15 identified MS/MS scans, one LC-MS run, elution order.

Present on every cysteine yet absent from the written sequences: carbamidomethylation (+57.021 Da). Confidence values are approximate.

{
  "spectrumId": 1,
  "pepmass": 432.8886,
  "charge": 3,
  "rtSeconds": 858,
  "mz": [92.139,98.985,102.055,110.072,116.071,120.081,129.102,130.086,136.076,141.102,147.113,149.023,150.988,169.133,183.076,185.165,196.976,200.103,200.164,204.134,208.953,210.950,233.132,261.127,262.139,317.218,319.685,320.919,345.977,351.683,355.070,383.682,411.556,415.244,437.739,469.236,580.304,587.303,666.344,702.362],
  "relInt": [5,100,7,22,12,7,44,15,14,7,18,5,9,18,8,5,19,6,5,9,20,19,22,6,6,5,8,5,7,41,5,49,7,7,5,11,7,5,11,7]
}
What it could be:
#1 M[Oxidation]LVSAKEM[Oxidation]LDK | 0.90
Peaks accounted for:
102.055 imm. E
129.102 y1-H2O
130.086 y1-NH3
147.113 y1
233.132 a2
261.127 b2
262.139 y2
411.556 prec-CH4SO+++
469.236 y8++
587.303 y5-CH4SO

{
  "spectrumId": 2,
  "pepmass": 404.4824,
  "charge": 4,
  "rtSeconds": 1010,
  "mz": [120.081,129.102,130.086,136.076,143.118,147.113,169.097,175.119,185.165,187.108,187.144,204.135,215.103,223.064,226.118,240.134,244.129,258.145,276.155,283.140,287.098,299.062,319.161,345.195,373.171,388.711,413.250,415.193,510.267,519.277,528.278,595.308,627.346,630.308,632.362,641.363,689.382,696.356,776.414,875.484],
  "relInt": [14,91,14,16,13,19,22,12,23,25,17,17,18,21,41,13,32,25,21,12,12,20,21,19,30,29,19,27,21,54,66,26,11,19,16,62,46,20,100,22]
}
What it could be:
#1 VDGNKIIVSGIDKEK | 0.99
Peaks accounted for:
129.102 y1-H2O
130.086 y1-NH3
147.113 y1
187.108 a2
215.103 b2
244.129 a3
258.145 y2-H2O
276.155 y2
287.098 int. DGN
345.195 y6++
373.171 int. DKE
388.711 y7++
413.250 int. GNKI
415.193 int. DGNK
519.277 y4
627.346 b6
632.362 y5
689.382 y6
776.414 y7
875.484 y8

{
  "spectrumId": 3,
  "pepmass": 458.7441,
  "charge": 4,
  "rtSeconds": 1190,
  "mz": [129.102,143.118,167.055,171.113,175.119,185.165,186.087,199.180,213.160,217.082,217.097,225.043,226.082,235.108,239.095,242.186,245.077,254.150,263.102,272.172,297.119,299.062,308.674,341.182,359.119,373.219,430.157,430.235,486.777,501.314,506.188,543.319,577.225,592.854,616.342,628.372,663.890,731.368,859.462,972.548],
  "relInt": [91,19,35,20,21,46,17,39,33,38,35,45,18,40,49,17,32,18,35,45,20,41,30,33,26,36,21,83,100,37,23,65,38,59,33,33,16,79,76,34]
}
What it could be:
#1 FDENAAVIIKDDKTPR | 0.99
Peaks accounted for:
143.118 int. AV-CO
171.113 int. AV
175.119 y1
185.165 int. VI-CO
186.087 int. NA
213.160 int. VI
217.082 int. DE-CO
235.108 a2
242.186 int. IK
245.077 int. DE
263.102 b2
272.172 y2
308.674 y5++
359.119 int. DEN
373.219 y3
430.157 int. DENA
430.235 y7++
486.777 y8++
501.314 y4
506.188 b4
543.319 y9++
577.225 b5
592.854 y10++
616.342 y5
628.372 y11++
663.890 y12++
731.368 y6
859.462 y7
972.548 y8

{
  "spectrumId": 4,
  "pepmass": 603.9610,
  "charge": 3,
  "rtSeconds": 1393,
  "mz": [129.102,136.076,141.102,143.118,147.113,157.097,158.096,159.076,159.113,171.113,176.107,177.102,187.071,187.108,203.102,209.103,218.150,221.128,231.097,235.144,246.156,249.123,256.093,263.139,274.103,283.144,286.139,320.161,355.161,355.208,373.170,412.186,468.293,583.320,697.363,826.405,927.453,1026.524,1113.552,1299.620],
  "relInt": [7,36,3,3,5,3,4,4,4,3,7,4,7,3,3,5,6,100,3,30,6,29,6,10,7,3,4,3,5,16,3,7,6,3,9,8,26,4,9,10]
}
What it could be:
#1 TFYVGESVTENDIHAK | 0.99
Peaks accounted for:
129.102 y1-H2O
136.076 imm. Y
147.113 y1
157.097 int. VG
159.076 int. GE-CO
159.113 int. SV-CO
187.071 int. GE
187.108 int. SV
203.102 int. TE-CO
209.103 int. HA
218.150 y2
221.128 a2
231.097 int. TE
235.144 int. YV-CO
249.123 b2
256.093 int. GES-H2O
263.139 int. YV
274.103 int. GES
286.139 int. VGE
320.161 int. YVG
355.208 y3
373.170 int. VGES
412.186 b3
468.293 y4
583.320 y5
697.363 y6
826.405 y7
927.453 y8
1026.524 y9
1113.552 y10
1299.620 y12

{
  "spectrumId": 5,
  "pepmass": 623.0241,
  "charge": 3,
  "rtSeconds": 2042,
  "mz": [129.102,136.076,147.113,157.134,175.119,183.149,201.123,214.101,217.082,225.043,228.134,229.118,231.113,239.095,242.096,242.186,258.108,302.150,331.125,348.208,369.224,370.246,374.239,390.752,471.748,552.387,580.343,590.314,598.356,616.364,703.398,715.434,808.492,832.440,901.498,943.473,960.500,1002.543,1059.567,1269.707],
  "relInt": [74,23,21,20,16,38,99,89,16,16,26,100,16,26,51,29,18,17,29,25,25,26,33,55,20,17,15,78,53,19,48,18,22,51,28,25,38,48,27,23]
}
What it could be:
#1 VELKQPIVQEISENIK | 0.99
Peaks accounted for:
129.102 y1-H2O
147.113 y1
201.123 a2
217.082 int. SE
228.134 int. VQ
229.118 b2
242.186 y2-H2O
258.108 int. QE
331.125 int. SEN
348.208 b6++
370.246 int. LKQ
374.239 y3
471.748 y8-H2O++
580.343 b5-H2O
590.314 y5
598.356 b5
703.398 y6
808.492 b7
832.440 y7
943.473 y8-NH3
960.500 y8
1059.567 y9
1269.707 y11

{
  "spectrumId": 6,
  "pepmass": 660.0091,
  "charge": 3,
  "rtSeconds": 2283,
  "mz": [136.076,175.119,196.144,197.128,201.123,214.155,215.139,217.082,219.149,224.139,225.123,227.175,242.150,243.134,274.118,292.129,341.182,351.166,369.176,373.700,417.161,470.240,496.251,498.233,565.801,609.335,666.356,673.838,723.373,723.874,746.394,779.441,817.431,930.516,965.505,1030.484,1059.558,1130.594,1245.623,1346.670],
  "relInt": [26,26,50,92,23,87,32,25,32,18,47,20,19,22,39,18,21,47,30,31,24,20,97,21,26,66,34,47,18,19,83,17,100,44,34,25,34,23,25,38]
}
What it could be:
#1 QLGSFVTDAEIAHIGTYR | 0.99
Peaks accounted for:
136.076 imm. Y
175.119 y1
201.123 int. VT
214.155 a2
215.139 int. EI-CO
217.082 int. TD
224.139 b2-H2O
225.123 b2-NH3
242.150 b2
243.134 int. EI
274.118 int. GSF-H2O
292.129 int. GSF
369.176 b4-NH3
373.700 y6++
417.161 int. TDAE
496.251 y4
565.801 y10++
609.335 y5
673.838 y12++
723.373 y13++
723.874 y13++ isotope
746.394 y6
817.431 y7
930.516 y8
1030.484 b10-H2O
1059.558 y9
1130.594 y10
1245.623 y11
1346.670 y12

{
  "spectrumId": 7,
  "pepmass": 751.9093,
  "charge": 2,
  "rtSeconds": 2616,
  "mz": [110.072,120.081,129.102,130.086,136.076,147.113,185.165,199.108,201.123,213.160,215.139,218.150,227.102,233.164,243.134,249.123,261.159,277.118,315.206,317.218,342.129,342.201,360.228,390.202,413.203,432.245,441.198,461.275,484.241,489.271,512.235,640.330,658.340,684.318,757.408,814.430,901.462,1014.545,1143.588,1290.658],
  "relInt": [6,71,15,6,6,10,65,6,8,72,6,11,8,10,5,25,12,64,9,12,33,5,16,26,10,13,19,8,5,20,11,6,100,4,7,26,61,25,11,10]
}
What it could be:
#1 VLFEISGVPEDVAK | 0.99
Peaks accounted for:
120.081 imm. F
129.102 y1-H2O
130.086 y1-NH3
147.113 y1
185.165 a2
199.108 int. PE-CO
201.123 y2-NH3
213.160 b2
215.139 int. EI-CO
218.150 y2
227.102 int. PE
233.164 int. LF-CO
243.134 int. EI
249.123 int. FE-CO
261.159 int. LF
277.118 int. FE
317.218 y3
342.129 int. PED
360.228 b3
390.202 int. LFE
432.245 y4
441.198 int. VPED
461.275 a4
489.271 b4
512.235 int. PEDVA
640.330 y6-H2O
658.340 y6
757.408 y7
814.430 y8
901.462 y9
1014.545 y10
1143.588 y11
1290.658 y12

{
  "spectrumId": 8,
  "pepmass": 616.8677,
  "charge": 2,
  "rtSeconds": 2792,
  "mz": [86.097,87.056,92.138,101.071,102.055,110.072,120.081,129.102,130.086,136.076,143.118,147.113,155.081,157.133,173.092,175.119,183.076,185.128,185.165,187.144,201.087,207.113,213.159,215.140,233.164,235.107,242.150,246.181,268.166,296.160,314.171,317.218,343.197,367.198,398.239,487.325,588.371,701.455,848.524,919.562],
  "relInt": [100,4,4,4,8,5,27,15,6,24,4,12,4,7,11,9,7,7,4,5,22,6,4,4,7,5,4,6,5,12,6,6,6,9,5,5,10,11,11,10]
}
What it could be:
#1 EAIAFITGLAVK | 0.99
Peaks accounted for:
86.097 imm. L/I
102.055 a1
120.081 imm. F
129.102 y1-H2O
130.086 y1-NH3
147.113 y1
157.133 int. AI-CO
173.092 a2
183.076 b2-H2O
185.128 int. AI
187.144 int. IT-CO
201.087 b2
215.140 int. IT
242.150 int. GLA
246.181 y2
296.160 b3-H2O
314.171 b3
317.218 y3
343.197 int. TGLA
367.198 b4-H2O
487.325 y5
588.371 y6
701.455 y7
848.524 y8
919.562 y9

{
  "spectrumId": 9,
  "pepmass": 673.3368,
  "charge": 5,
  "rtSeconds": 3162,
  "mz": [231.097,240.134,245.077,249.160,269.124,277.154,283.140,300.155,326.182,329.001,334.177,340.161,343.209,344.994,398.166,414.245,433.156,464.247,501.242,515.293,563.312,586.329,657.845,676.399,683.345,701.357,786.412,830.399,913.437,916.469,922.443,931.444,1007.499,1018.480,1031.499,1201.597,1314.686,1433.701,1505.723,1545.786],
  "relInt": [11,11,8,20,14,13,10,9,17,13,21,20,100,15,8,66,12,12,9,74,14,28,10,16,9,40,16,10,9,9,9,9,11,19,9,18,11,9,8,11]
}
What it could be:
#1 AVEGTQFESLRDVLEGPNAFAISTEDATAPAR | 0.90
Peaks accounted for:
231.097 int. TE
240.134 int. APA
245.077 int. ED
269.124 int. GPN
283.140 int. PNA
300.155 b3
326.182 y3-NH3
340.161 int. GPNA
343.209 y3
398.166 int. EGPN
414.245 y4
433.156 int. STED
501.242 int. PNAFA
515.293 y5
586.329 y6
683.345 y7-H2O
701.357 y7
830.399 y8
913.437 y9-H2O
931.444 y9
1007.499 b19++
1018.480 y10
1545.786 b14

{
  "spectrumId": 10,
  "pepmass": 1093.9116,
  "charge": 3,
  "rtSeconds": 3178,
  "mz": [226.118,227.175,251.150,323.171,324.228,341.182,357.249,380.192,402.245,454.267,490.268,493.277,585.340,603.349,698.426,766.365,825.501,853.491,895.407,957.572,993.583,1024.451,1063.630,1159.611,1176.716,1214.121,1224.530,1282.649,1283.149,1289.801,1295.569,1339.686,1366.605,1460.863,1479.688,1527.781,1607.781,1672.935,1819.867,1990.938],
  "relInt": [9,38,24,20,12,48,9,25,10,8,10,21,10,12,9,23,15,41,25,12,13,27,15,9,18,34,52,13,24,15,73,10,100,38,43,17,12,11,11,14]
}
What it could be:
#1 LLAGTFLHPILIGNPDKIAAEAEECGFNIR | 0.99
Peaks accounted for:
227.175 b2
251.150 int. LH
324.228 int. PIL
341.182 int. PDK
402.245 y3
454.267 int. PDKI
585.340 b6-H2O
603.349 b6
698.426 b7-H2O
766.365 y6
825.501 a8
853.491 b8
895.407 y7
957.572 b18++
1024.451 y8
1063.630 b10
1176.716 b11
1214.121 y22++
1224.530 y10
1282.649 y23++
1283.149 y23++ isotope
1289.801 b12
1295.569 y11
1366.605 y12
1460.863 b14
1479.688 y13
1607.781 y14
1672.935 b16
1819.867 y16
1990.938 y18

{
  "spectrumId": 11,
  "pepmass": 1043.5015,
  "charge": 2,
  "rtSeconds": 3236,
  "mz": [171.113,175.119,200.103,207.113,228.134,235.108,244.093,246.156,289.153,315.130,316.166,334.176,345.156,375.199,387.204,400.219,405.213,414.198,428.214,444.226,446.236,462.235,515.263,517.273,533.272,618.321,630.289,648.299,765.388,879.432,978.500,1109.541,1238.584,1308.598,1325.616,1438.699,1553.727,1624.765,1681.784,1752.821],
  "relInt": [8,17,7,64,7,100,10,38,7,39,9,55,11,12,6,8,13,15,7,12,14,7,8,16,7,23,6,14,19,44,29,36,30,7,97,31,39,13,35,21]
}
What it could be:
#1 SFVAGADISEMVNFTAAEAR | 0.99
Peaks accounted for:
171.113 int. VA
175.119 y1
200.103 int. AGA
207.113 a2
228.134 int. VAG
235.108 b2
244.093 int. GAD
246.156 y2
315.130 int. AGAD
316.166 b3-H2O
334.176 b3
345.156 int. MVN
375.199 y3
387.204 b4-H2O
405.213 b4
444.226 b5-H2O
446.236 y4
462.235 b5
515.263 b6-H2O
517.273 y5
533.272 b6
618.321 y6
630.289 b7-H2O
648.299 b7
765.388 y7
879.432 y8
978.500 y9
1109.541 y10
1238.584 y11
1308.598 y12-NH3
1325.616 y12
1438.699 y13
1553.727 y14
1624.765 y15
1681.784 y16
1752.821 y17

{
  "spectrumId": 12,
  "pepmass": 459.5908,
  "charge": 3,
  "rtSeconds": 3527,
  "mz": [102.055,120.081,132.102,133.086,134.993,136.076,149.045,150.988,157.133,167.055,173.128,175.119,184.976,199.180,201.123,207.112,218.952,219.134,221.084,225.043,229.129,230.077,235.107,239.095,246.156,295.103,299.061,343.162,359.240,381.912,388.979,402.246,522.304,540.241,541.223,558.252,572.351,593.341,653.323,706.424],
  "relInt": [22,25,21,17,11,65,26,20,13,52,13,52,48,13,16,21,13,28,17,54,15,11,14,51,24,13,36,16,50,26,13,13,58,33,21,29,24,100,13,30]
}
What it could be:
#1 QSLNDLLAYLAR | 0.99
Peaks accounted for:
136.076 imm. Y
173.128 int. SL-CO
175.119 y1
201.123 int. SL
207.112 int. AY-CO
229.129 y2-NH3
230.077 int. ND
235.107 int. AY
246.156 y2
343.162 int. LND
359.240 y3
522.304 y4
540.241 b5-H2O
541.223 b5-NH3
558.252 b5
593.341 y5
653.323 b6-H2O
706.424 y6

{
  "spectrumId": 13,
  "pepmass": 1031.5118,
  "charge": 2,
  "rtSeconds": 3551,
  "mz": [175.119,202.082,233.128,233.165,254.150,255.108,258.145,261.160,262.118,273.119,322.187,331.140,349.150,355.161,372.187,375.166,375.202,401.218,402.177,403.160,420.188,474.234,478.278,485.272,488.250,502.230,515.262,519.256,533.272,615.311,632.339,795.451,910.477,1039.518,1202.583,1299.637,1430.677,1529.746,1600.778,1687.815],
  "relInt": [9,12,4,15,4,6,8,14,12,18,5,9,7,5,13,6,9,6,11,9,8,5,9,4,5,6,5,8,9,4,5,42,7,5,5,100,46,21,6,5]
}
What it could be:
#1 IFNSAVMPYEDGFIGVFR | 0.99
Peaks accounted for:
175.119 y1
202.082 int. NS
233.165 a2
255.108 int. NSA-H2O
258.145 int. SAV
261.160 b2
262.118 int. FN
273.119 int. NSA
322.187 y2
331.140 int. FNS-H2O
349.150 int. FNS
372.187 int. NSAV
375.202 b3
420.188 int. FNSA
478.278 y4
515.262 b5-H2O
533.272 b5
615.311 b6-NH3
632.339 b6
795.451 y7
910.477 y8
1039.518 y9
1202.583 y10
1299.637 y11
1430.677 y12
1529.746 y13
1600.778 y14
1687.815 y15

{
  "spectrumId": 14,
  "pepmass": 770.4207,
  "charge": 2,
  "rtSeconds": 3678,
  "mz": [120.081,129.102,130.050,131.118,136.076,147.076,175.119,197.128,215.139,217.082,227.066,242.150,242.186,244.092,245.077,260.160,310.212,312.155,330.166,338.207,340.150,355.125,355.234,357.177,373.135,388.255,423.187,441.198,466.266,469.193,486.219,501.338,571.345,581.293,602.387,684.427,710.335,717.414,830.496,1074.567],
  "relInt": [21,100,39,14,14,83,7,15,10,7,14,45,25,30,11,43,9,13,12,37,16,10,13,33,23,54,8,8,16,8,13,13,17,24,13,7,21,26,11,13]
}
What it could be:
#1 [Gln->pyro-Glu]-QILQDEIDTLKIQ | 0.99
Peaks accounted for:
130.050 y1-NH3
147.076 y1
197.128 a2
215.139 int. TL
217.082 int. DT
227.066 int. DE-H2O
242.150 y2-H2O
242.186 int. LK
244.092 int. QD
245.077 int. DE
260.160 y2
310.212 a3
312.155 int. IDT-H2O
330.166 int. IDT
338.207 b3
355.125 int. QDE-H2O
355.234 int. ILQ
357.177 int. LQD
373.135 int. QDE
388.255 y3
466.266 b4
486.219 int. LQDE
501.338 y4
581.293 b5
602.387 y5
710.335 b6
717.414 y6
830.496 y7
1074.567 y9

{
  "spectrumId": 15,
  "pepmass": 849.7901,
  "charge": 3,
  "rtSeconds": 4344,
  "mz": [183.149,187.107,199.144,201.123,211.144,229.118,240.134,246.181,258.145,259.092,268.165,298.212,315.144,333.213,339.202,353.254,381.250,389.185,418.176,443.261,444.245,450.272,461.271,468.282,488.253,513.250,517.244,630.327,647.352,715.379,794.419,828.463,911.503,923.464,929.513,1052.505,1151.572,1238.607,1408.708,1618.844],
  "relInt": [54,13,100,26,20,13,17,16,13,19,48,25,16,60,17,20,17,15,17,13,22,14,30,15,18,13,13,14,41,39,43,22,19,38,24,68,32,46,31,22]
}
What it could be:
#1 VVVTGMGAITPIGLSVEEFWQSVK | 0.99
Peaks accounted for:
183.149 int. PI-CO
187.107 int. SV
199.144 b2
201.123 int. VT
211.144 int. PI
229.118 int. VE
240.134 int. VTG-H2O
246.181 y2
258.145 int. VTG
259.092 int. EE
268.165 int. PIG
298.212 b3
315.144 int. WQ
333.213 y3
381.250 b4-H2O
389.185 int. VTGM
443.261 y4-H2O
444.245 y4-NH3
461.271 y4
468.282 int. PIGLS
630.327 y5-NH3
647.352 y5
715.379 b8
794.419 y6
828.463 b9
911.503 b10-H2O
923.464 y7
929.513 b10
1052.505 y8
1151.572 y9
1238.607 y10
1408.708 y12
1618.844 y14

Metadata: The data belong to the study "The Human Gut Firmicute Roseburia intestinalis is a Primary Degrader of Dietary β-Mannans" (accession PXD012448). Sampled organism(s): Roseburia intestinalis L1-82. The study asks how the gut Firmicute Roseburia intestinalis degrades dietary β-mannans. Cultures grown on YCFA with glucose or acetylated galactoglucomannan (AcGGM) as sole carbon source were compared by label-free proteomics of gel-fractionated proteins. Mid-exponential cultures; bead-beating lysis, TCA precipitation, SDS-PAGE cut into five slices, in-gel tryptic digestion, C18 ZipTip desalting; nanoLC-MS/MS on Q Exactive; MaxQuant label-free quantification. Sample conditions: strain: L1-82; genome: PRJNA30005; medium: YCFA with 0.5% acetylated galactoglucomannan; time: mid-exponential phase. Proteolytic enzyme: trypsin. Measured on Q Exactive (HCD).